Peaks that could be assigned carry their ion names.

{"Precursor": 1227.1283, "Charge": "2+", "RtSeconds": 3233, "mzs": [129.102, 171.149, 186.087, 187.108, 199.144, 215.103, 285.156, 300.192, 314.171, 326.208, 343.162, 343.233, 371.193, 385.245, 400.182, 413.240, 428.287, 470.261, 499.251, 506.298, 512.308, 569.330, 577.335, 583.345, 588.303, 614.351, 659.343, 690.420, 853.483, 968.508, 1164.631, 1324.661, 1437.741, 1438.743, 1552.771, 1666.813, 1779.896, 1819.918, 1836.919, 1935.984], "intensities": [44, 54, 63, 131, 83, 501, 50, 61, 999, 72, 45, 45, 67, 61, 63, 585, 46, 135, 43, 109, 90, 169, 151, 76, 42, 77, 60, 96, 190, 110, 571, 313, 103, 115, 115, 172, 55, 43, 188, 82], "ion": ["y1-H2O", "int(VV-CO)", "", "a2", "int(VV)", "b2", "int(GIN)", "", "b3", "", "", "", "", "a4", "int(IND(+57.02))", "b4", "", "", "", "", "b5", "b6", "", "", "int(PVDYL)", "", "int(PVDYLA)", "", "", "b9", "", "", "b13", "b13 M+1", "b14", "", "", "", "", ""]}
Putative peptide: DVVVVGIND(+57.02)LC(+57.02)PVDYLAYMLK
How sure: speculative

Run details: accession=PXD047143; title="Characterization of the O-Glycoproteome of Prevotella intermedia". Derived from Prevotella intermedia ATCC 25611 = DSM 20706. Sample conditions: strain: ATCC 25611. The digest was prepared with trypsin. MS used: Orbitrap Fusion Lumos.